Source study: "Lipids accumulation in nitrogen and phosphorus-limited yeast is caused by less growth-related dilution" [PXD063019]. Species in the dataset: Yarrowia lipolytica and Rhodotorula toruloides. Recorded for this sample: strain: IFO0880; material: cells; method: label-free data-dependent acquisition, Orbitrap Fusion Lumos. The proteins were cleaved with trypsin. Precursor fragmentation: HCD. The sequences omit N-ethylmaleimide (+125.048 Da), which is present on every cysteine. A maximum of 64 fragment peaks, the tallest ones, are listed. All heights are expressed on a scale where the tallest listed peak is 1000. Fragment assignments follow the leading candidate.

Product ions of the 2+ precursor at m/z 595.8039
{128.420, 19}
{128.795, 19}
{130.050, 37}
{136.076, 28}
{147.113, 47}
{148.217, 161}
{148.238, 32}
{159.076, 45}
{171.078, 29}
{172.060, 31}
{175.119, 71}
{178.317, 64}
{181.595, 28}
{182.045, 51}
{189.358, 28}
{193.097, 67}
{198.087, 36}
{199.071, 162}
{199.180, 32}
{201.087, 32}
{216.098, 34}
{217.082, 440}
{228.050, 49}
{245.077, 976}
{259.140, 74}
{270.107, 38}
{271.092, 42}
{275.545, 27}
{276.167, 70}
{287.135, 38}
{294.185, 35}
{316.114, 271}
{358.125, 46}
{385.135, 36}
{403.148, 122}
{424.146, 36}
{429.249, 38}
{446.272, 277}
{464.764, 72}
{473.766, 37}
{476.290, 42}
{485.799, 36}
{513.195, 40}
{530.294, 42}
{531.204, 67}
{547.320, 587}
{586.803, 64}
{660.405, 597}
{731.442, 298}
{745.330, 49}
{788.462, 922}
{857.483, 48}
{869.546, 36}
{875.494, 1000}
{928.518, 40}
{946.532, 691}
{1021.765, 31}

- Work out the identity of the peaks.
  internal AS (159.076), y1 (175.119), internal ASG-H2O (198.087), internal EA (201.087), internal ASG (216.098), a2 (217.082), b2-NH3 (228.050), b2 (245.077), y2-NH3 (259.140), y2 (276.167), internal ASGA (287.135), b3 (316.114), b4-H2O (385.135), b4 (403.148), y4-NH3 (429.249), y4 (446.272), y10-H2O^2+ (464.764), y10^2+ (473.766), b6-H2O (513.195), y5-NH3 (530.294), b6 (531.204), y5 (547.320), precursor-H2O^2+ (586.803), y6 (660.405), y7 (731.442), b8 (745.330), y8 (788.462), y9-H2O (857.483), y9 (875.494), y10-H2O (928.518), y10 (946.532)

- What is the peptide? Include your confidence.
  1. N(+0.98)EASGALTGLTR (0.95)